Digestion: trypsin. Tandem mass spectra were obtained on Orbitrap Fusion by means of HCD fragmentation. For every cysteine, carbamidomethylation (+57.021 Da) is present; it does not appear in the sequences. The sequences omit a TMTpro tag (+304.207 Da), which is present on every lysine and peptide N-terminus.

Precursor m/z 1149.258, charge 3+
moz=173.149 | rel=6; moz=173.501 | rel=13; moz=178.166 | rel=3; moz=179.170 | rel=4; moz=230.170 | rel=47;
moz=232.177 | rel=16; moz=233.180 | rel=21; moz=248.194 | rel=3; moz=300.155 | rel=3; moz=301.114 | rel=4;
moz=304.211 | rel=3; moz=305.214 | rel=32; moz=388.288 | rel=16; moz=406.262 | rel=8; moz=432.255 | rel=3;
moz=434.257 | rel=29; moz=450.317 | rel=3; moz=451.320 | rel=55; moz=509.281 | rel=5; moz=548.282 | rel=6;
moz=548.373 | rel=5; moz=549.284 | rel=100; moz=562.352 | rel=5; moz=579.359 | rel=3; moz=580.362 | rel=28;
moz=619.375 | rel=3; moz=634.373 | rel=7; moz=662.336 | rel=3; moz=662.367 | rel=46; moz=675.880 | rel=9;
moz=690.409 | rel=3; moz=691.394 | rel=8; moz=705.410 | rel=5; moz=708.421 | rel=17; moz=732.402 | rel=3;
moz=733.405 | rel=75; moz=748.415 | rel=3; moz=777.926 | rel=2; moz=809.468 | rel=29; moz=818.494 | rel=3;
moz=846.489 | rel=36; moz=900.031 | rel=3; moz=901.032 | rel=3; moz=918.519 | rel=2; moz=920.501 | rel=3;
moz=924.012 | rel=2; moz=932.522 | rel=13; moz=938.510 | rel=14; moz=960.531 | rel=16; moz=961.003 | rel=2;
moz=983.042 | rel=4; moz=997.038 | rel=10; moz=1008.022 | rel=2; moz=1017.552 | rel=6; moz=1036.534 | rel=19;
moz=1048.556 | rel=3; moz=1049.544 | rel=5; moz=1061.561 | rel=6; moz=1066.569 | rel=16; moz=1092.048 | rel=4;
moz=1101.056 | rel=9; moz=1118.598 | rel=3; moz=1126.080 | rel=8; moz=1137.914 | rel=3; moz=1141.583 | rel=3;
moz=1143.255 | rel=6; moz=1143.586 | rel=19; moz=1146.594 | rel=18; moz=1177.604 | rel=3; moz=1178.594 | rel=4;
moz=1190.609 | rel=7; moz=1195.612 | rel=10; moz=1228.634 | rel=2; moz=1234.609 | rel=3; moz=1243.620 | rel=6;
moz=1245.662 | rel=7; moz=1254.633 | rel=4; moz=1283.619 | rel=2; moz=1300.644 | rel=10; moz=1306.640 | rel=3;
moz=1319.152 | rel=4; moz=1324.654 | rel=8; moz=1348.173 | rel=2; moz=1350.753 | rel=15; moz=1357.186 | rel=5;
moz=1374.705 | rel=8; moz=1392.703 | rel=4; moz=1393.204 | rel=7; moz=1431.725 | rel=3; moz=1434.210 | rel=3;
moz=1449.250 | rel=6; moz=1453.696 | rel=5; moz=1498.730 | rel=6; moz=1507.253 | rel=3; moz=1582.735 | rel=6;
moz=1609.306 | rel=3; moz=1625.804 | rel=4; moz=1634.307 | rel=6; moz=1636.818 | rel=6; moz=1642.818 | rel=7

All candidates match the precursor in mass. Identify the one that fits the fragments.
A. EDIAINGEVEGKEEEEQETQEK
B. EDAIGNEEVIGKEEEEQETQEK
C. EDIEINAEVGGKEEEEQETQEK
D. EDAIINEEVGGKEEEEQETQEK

It's A: EDIAINGEVEGKEEEEQETQEK. The matched b and y ions number 36 for A, 26 for B, 26 for C and 30 for D.

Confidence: 0.99
Assigned peaks: {"internal-DIA": 300.155, "internal-NGE": 301.114, "tag ion": 305.214, "a1": 406.262, "b1": 434.257, "y1": 451.320, "b2": 549.284, "y2-H2O": 562.352, "y2": 580.362, "internal-EGK": 619.375, "a3": 634.373, "b3": 662.367, "y3-H2O": 690.409, "y3-NH3": 691.394, "a4": 705.410, "y3": 708.421, "b4": 733.405, "internal-EGKE": 748.415, "y4": 809.468, "a5": 818.494, "b5": 846.489, "y5-H2O": 920.501, "b12-NH3²⁺": 924.012, "b12²⁺": 932.522, "y5": 938.510, "b6": 960.531, "b13²⁺": 997.038, "y11²⁺": 1008.022, "b7": 1017.552, "y12²⁺": 1036.534, "y6-H2O": 1048.556, "y6-NH3": 1049.544, "b14²⁺": 1061.561, "y6": 1066.569, "y13-H2O²⁺": 1092.048, "y13²⁺": 1101.056, "a8": 1118.598, "b15²⁺": 1126.080, "y14-H2O²⁺": 1141.583, "prec-H2O³⁺": 1143.255, "prec-NH3³⁺": 1143.586, "b8": 1146.594, "y7-H2O": 1177.604, "y7-NH3": 1178.594, "b16²⁺": 1190.609, "y7": 1195.612, "b9-NH3": 1228.634, "y16-H2O²⁺": 1234.609, "y16²⁺": 1243.620, "b9": 1245.662, "b17²⁺": 1254.633, "y17²⁺": 1300.644, "y8-H2O": 1306.640, "b18²⁺": 1319.152, "y8": 1324.654, "y18-H2O²⁺": 1348.173, "y18²⁺": 1357.186, "b10": 1374.705, "y19²⁺": 1392.703, "y19²⁺ 13C": 1393.204, "b11": 1431.725, "y20²⁺": 1449.250, "y9": 1453.696, "y10": 1582.735}